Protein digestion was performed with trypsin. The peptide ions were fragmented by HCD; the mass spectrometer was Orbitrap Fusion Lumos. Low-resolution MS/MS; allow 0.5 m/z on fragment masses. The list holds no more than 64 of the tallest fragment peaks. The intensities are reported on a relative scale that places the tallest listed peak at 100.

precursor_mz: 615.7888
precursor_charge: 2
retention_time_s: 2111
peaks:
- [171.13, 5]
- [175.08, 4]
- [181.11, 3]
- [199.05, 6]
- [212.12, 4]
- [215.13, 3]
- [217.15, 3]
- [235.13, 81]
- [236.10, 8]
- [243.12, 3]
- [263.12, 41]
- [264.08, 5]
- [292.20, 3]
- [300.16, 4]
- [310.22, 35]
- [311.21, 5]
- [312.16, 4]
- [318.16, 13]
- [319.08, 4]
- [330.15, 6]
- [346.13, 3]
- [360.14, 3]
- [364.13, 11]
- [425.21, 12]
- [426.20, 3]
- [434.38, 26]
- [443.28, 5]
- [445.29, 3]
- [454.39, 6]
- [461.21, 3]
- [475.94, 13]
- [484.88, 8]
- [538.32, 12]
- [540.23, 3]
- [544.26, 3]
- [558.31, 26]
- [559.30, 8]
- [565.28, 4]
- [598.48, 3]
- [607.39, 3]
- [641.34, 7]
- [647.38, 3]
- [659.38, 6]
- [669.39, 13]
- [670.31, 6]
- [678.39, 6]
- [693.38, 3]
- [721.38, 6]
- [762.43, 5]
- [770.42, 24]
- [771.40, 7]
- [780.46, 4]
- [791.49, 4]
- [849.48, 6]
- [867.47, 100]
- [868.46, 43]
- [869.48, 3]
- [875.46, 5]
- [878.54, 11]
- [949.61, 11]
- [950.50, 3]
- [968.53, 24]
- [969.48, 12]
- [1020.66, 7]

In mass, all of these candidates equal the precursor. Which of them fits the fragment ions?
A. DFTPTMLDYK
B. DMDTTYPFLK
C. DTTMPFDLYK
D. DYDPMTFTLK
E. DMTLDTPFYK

Best fit: A

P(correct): 0.99
Assigned peaks: a2 at 235.13, b2 at 263.12, y2-H2O at 292.20, y2 at 310.22, b3-H2O at 346.13, b3 at 364.13, y3 at 425.21, y3 13C at 426.20, y7++ at 434.38, b4-H2O at 443.28, b4 at 461.21, y8-H2O++ at 475.94, y8++ at 484.88, y4 at 538.32, b5-H2O at 544.26, y9++ at 558.31, y5 at 669.39, y5 13C at 670.31, b6 at 693.38, y6 at 770.42, y6 13C at 771.40, y7-H2O at 849.48, y7 at 867.47, y7 13C at 868.46, y8 at 968.53, y8 13C at 969.48